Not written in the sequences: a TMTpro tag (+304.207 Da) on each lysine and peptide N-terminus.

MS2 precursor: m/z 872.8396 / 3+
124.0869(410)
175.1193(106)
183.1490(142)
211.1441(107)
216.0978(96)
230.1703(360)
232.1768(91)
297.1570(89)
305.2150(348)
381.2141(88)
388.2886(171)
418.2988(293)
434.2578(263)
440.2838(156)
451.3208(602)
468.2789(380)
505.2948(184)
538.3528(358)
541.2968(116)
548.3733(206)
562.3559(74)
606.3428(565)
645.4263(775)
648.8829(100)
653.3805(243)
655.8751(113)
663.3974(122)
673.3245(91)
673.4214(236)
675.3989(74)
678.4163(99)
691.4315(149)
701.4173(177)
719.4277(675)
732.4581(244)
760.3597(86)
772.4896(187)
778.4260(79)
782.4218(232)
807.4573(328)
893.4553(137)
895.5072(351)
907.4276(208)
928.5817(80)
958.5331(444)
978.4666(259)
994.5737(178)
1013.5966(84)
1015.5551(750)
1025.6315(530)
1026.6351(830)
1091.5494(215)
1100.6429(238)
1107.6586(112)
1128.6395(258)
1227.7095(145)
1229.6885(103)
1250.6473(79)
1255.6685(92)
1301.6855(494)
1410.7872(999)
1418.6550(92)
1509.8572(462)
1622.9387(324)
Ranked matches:
* KQSQSQDVLVLEDSK	0.98
Monoisotopic mass: 2615.4952 Da
Matched intensity: 25%
Backbone bonds with an ion: 8 of 14
From protein: ATP-binding cassette sub-family C member 2 (Abcc2, Q8VI47)
Protein positions: 277-291
Protein's organism: Mus musculus
Observed mass: 2615.497 Da
Residues whose order the peaks leave open: K1-D7
Fragment assignments: b7 1410.7872, y1 451.3208, b8 1509.8572, y2 538.3528, y5 895.5072, cleaved tag 305.2150, b9 1622.9387, y3 653.3805, y4 782.4218, y6 994.5737, y7 1107.6586

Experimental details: Sample origin: Mus musculus. Tissue pulverised in liquid nitrogen; whole-tissue lysate in Laemmli buffer or low-soluble fraction after SDS/water washes; S-Trap trypsin digestion, TMT16plex labelling, high-pH RP fractionation; nano-LC C18 on Orbitrap Fusion Lumos, positive DDA. Recorded for this sample: strain: C57BL/6J; genotype: wild type; mixed in run: ages 6, 15, 24 and 30 months. Proteins were subjected to digestion with trypsin. Recorded on Orbitrap Fusion Lumos.